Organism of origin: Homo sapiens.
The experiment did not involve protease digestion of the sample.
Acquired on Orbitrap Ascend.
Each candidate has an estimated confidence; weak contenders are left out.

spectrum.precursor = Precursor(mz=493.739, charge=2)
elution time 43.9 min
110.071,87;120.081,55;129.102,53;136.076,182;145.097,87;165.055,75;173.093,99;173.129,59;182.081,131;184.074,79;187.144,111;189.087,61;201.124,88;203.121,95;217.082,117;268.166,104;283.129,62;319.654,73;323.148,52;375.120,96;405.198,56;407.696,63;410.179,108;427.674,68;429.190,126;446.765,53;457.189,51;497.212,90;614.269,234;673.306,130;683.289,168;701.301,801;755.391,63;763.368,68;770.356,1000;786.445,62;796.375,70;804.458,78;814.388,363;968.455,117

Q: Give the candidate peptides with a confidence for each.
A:
1. ATISGQHSW 0.99

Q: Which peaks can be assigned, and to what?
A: y6 at 701.301; y7 at 814.388; y5 at 614.269; y6-H2O at 683.289; y3 at 429.190; SGQH internal at 410.179; b3-H2O at 268.166; b2 at 173.093; a2 at 145.097; imm(H) at 110.071; y7-H2O at 796.375; y7++ at 407.696; GQH internal at 323.148

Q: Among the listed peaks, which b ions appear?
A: b2.